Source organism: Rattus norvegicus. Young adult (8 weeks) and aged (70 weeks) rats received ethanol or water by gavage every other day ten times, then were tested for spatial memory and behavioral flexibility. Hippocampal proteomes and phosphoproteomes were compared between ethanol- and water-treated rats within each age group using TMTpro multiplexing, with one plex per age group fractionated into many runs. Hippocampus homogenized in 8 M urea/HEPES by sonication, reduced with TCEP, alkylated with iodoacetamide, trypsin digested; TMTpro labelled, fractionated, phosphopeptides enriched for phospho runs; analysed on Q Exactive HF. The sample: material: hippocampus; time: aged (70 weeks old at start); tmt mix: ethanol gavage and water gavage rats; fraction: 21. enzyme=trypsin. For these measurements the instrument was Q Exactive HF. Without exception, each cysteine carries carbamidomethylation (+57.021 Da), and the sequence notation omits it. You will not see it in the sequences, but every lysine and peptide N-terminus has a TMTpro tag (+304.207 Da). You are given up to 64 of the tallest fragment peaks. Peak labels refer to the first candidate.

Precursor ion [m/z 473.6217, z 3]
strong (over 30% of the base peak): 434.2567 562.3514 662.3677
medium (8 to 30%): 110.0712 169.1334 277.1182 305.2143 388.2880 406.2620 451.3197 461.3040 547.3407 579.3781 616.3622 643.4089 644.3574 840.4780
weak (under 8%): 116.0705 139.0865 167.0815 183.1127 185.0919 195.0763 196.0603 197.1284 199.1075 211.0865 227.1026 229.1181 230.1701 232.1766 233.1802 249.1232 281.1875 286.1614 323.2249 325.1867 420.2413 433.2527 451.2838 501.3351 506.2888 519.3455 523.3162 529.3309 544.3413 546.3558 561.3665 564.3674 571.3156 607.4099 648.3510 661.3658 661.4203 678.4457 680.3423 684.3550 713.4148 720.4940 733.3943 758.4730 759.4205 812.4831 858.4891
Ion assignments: no assignments
Match: none found
Neutral mass: 1417.843 Da